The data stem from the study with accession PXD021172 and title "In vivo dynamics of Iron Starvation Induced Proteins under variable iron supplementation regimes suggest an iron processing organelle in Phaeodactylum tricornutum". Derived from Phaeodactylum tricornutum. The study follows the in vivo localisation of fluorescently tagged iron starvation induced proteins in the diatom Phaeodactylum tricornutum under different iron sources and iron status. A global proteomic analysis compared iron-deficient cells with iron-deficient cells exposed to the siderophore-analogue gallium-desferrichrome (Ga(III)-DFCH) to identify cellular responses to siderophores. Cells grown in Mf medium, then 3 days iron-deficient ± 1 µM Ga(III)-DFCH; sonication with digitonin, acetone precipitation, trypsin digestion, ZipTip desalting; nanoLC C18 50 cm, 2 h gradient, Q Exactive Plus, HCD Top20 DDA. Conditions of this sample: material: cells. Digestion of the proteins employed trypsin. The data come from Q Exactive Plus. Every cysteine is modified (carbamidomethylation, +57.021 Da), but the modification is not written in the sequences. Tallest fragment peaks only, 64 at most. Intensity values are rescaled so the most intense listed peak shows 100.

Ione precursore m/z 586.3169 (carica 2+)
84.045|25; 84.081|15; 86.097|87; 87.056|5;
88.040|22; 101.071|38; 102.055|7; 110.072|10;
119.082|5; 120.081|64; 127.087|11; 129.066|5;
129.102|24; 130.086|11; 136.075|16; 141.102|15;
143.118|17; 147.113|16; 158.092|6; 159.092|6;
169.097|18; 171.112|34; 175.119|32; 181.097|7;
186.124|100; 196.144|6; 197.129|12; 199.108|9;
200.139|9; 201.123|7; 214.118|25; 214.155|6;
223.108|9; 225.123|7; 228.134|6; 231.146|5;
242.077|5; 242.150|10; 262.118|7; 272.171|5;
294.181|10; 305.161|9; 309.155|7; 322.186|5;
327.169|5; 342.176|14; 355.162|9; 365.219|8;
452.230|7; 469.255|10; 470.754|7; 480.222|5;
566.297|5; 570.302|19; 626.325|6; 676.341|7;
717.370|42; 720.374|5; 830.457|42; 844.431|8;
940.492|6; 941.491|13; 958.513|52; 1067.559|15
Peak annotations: y1 +R (175.119) | y2 +F (322.186) | y3 +F (469.255) | y4 +T (570.302) | y5 +F (717.370) | y6 +L (830.457) | y7 +Q (958.513) | b2 +NV (214.118) | b3 +Q (342.176) | y1-NH3 (158.092) | y2-NH3 (305.161) | y3-NH3 (452.230) | y7-NH3 (941.491) | y7-H2O(2+) (470.754) | a1 (87.056) | a2 (186.124) | int VQ-CO (200.139) | int QL-CO (214.155) | int VQ (228.134) | int QL (242.150) | imm Q-NH3 (84.045) | imm L/I (86.097) | imm Q (101.071) | imm F (120.081)
Peptide call: NVQLFTFFR
Confidence in the match: high
Chemical formula: C57H82N14O13
Theoretical neutral mass: 1170.6186 Da
Precursor mass error: +0.6 ppm
Bonds covered: 7 of 8
Protein match: Uncharacterized protein (PHATRDRAFT_48118, B7G618)
Taxon: Phaeodactylum tricornutum
Neutral mass: 1170.619 Da